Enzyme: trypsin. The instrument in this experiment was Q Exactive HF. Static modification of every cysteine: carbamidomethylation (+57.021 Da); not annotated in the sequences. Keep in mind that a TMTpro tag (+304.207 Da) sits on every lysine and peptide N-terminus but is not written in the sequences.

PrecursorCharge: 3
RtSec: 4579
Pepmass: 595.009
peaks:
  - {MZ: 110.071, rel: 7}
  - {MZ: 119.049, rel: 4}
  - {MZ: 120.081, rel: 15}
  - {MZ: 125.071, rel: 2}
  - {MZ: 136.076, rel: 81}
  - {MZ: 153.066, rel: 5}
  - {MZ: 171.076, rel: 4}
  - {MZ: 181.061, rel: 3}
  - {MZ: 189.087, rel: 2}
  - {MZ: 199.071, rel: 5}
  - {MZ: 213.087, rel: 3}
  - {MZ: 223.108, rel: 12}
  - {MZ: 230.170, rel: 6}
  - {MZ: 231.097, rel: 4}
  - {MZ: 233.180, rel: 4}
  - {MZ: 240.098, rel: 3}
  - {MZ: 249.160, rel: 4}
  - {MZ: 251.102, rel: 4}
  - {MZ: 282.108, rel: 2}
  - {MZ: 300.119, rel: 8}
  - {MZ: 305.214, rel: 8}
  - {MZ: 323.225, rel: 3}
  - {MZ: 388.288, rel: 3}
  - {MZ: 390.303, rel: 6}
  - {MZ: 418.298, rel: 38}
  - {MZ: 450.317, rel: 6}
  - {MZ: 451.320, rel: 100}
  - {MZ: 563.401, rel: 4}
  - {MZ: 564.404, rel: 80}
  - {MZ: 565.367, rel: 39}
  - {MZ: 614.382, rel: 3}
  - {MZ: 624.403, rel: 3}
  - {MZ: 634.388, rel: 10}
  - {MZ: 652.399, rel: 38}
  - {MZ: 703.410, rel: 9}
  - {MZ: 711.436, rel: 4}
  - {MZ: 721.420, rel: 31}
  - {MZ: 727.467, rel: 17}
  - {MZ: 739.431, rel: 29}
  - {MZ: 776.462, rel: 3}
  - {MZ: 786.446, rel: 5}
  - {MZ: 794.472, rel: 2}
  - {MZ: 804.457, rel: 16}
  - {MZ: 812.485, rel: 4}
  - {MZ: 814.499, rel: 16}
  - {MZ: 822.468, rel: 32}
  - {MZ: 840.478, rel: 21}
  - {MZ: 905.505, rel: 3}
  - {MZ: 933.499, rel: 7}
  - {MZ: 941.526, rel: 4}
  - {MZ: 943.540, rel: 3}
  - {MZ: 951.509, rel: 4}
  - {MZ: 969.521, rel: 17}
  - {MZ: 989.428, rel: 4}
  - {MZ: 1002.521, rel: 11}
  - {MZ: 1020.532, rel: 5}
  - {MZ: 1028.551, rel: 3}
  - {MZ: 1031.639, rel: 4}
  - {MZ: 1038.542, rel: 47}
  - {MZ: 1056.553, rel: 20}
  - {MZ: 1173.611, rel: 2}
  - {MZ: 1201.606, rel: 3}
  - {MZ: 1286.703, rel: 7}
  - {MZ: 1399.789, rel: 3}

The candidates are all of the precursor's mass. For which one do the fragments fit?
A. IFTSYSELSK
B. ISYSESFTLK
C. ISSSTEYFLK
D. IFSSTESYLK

D. Matched b and y ions: 3 for A, 3 for B, 3 for C and 12 for D.

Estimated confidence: 99%
Identified fragments: y1 (451.32) | y2 (564.40) | y3 (727.47) | y4 (814.50) | y5 (943.54) | b1 (418.30) | b2 (565.37) | b3 (652.40) | b4 (739.43) | b5 (840.48) | b6 (969.52) | b7 (1056.55) | b3-H2O (634.39) | b4-H2O (721.42) | b5-H2O (822.47) | b6-H2O (951.51) | b7-H2O (1038.54) | b8-H2O (1201.61) | a1 (390.30) | a3 (624.40) | a4 (711.44) | a5 (812.49) | a6 (941.53) | a7 (1028.55) | ST-H2O internal (171.08) | ST internal (189.09) | TE-H2O internal (213.09) | SY-CO internal (223.11) | TE internal (231.10) | SY internal (251.10) | imm(F) (120.08) | imm(Y) (136.08) | intact tag (305.21)